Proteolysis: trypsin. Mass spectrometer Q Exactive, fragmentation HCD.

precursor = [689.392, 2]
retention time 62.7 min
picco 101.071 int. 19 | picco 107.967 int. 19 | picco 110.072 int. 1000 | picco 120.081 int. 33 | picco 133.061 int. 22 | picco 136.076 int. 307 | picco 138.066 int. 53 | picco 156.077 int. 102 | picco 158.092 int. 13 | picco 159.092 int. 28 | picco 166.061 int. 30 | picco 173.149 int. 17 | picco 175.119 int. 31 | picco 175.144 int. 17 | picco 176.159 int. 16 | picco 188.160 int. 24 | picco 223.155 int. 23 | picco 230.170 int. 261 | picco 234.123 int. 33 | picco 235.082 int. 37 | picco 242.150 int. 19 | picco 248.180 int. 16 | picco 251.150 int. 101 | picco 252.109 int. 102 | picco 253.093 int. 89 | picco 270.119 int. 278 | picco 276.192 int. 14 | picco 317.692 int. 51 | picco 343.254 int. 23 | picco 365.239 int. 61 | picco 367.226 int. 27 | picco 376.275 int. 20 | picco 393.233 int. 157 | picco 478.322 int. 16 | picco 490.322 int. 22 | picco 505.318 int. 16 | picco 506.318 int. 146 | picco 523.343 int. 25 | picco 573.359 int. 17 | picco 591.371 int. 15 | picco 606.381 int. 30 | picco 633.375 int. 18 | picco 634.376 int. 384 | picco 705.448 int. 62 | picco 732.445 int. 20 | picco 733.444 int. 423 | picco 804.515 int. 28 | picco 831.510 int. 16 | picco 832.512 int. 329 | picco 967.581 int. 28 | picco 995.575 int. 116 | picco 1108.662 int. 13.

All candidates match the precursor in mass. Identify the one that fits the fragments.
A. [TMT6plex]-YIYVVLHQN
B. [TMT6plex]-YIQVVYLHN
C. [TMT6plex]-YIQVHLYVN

The answer is B. For the b and y ions, the match counts are 3 for A, 9 for B and 5 for C.

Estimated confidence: confident, 99%
Labelled peaks: 110.072 (immonium H); 733.444 (b4); 634.376 (b3); 832.512 (b5); 136.076 (immonium Y); 270.119 (y2); 230.170 (tag ion); 393.233 (b1); 506.318 (b2); 995.575 (b6); 252.109 (y2-H2O); 251.150 (internal LH); 253.093 (y2-NH3); 705.448 (a4); 365.239 (a1); 606.381 (a3); 804.515 (a5); 967.581 (a6); 223.155 (internal LH-CO); 133.061 (y1); 242.150 (internal IQ); 101.071 (immonium Q); 478.322 (a2); 1108.662 (b7)